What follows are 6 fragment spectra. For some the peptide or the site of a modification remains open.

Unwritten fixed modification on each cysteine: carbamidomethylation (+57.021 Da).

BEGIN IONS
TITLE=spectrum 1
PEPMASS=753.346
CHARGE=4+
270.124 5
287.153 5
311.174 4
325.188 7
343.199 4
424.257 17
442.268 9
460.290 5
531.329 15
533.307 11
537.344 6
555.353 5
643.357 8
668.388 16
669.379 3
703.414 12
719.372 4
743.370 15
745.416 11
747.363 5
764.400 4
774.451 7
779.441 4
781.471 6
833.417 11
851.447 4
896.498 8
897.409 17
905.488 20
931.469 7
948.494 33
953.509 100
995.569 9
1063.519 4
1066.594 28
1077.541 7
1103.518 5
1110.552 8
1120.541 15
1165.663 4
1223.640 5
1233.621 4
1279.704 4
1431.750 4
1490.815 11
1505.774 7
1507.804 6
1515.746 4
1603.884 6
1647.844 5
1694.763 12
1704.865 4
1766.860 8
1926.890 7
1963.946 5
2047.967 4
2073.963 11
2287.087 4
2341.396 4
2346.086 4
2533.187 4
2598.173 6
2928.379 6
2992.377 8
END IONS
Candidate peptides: {"QWVSM(+15.99)QDDYHCIYCIVDLHAITAR": "good"}
Organism: Enterobacter cloacae
Peak labels: 460.29 = y4, 531.33 = y5, 668.39 = y6, 781.47 = y7, 896.50 = y8, 995.57 = y9, 1431.75 = y12, 1704.87 = y14, 2346.09 = y19-NH3, 2533.19 = y21-CH4SO, 287.15 = a2

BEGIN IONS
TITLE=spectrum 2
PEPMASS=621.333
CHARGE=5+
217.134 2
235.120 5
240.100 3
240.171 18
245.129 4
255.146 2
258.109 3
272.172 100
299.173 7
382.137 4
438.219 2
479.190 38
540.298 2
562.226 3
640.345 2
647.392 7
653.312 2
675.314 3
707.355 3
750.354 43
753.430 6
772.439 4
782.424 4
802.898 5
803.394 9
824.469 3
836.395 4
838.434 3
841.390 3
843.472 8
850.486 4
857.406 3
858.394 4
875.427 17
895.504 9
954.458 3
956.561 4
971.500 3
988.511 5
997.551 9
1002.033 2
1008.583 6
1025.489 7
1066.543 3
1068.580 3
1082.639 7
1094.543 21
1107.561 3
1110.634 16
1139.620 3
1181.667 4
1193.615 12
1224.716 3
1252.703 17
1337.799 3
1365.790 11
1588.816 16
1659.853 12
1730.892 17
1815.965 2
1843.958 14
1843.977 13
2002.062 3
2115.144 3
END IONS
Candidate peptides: {"TVINFDNAIIAAGSRPIELPFIPHEDPR": "good"}
Peak labels: 272.17 = y2, 750.35 = y6, 1107.56 = y9, 2002.06 = y18, 2115.14 = y19, 875.43 = b8, 988.51 = b9, 255.15 = y2-NH3, 858.39 = b8-NH3, 299.17 = internal NAI, 382.14 = internal HED, 479.19 = internal PHED

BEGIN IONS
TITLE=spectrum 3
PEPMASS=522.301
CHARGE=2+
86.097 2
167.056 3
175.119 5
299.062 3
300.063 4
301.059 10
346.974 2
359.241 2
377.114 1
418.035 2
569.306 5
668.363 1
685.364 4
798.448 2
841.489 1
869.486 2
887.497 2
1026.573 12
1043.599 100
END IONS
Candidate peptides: {"RAQVTELAR": "good"}
Peak labels: 175.12 = y1, 359.24 = y3, 887.50 = y8, 685.36 = b6, 798.45 = b7, 869.49 = b8, 841.49 = a8, 1043.60 = precursor, 86.10 = immonium L/I

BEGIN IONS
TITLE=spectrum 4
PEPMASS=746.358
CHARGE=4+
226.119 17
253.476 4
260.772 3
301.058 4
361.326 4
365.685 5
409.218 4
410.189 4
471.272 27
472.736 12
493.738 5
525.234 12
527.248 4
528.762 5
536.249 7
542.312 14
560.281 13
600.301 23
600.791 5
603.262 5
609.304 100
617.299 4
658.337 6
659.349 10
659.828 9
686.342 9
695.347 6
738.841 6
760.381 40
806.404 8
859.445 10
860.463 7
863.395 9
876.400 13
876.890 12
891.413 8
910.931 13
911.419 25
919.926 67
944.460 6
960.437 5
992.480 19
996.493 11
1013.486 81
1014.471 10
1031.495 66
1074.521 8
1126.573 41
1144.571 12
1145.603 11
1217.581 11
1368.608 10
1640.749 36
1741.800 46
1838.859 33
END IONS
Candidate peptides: {"ALSHPHSVDSLPTSANQEDHVSMAPAAGR": "good"}
Peak labels: 471.27 = y5, 542.31 = y6, 760.38 = y8, 859.45 = y9, 996.49 = y10, 1368.61 = y13, 1640.75 = y16, 1741.80 = y17, 1838.86 = y18, 919.93 = y18++, 409.22 = b4, 365.69 = b7++, 944.46 = b9, 472.74 = b9++, 1031.50 = b10, 1144.57 = b11, 910.93 = y18-H2O++, 911.42 = y18-NH3++, 1013.49 = b10-H2O, 1126.57 = b11-H2O, 536.25 = internal PHSVD

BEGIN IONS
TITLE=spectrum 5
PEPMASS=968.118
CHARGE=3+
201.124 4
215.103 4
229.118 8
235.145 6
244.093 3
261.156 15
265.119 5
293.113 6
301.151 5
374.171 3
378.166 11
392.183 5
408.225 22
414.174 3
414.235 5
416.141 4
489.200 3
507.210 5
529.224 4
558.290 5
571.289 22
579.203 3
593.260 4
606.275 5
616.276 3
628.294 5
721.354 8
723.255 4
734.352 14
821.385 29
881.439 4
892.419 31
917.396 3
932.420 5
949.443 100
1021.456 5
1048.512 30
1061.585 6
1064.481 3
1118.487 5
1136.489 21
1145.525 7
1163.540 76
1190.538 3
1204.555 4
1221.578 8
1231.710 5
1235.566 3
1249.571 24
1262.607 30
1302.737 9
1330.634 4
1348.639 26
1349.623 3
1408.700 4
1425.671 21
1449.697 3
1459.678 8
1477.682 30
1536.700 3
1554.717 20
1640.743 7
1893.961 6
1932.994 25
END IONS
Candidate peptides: {"GKDLGSYGDQDLVEYVDVGASYYFNK": "tentative", "GKDIGSYGDQDLVEYVDVGASYYFNK": "tentative"}
The I/L forms fit the peaks equally well.
Peak labels for the leading candidate: 261.16 = y2, 408.23 = y3, 571.29 = y4, 734.35 = y5, 821.39 = y6, 892.42 = y7, 949.44 = y8, 1048.51 = y9, 1163.54 = y10, 1262.61 = y11, 1425.67 = y12, 1554.72 = y13, 301.15 = b3, 414.24 = b4, 558.29 = b6, 721.35 = b7, 1021.46 = b10, 1136.49 = b11, 1249.57 = b12, 1348.64 = b13, 1477.68 = b14, 1640.74 = b15, 932.42 = y8-NH3, 1145.53 = y10-H2O, 1536.70 = y13-H2O, 1118.49 = b11-H2O, 1330.63 = b13-H2O, 1459.68 = b14-H2O, 1221.58 = a12, 1449.70 = a14, 201.12 = internal DL-CO, 215.10 = internal VD, 229.12 = internal DL, 244.09 = internal DQ, 265.12 = internal EY-CO, 293.11 = internal EY, 374.17 = internal VEY-H2O, 378.17 = internal YVD, 392.18 = internal VEY, 416.14 = internal GDQD, 507.21 = internal EYVD

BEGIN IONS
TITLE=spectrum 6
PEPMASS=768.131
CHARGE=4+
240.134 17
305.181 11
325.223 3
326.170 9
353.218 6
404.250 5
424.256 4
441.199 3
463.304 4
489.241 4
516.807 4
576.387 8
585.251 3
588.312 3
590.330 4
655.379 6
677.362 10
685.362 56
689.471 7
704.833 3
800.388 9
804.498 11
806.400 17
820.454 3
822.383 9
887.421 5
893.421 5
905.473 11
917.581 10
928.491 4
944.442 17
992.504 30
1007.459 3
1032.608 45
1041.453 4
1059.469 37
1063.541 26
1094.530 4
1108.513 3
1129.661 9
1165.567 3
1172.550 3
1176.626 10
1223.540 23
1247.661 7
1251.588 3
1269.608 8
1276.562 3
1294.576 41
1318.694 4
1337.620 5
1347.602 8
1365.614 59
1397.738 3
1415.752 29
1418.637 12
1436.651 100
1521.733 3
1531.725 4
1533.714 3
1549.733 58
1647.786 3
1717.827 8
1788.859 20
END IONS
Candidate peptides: {"GGGRPDMAQAGGTDAAALPQALASVESWVSAK": "good"}
Organism: Enterobacter cloacae
Peak labels: 305.18 = y3, 404.25 = y4, 590.33 = y5, 677.36 = y6, 806.40 = y7, 905.47 = y8, 992.50 = y9, 1063.54 = y10, 1176.63 = y11, 1247.66 = y12

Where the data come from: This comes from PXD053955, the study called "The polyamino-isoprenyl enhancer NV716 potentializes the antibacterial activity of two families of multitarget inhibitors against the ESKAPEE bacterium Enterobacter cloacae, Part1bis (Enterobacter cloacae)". The material is from Enterobacter cloacae. The sample was digested using trypsin. Instrument: Q Exactive Plus. Processing: isotope clusters collapsed and converted to charge 1; other peaks left as measured.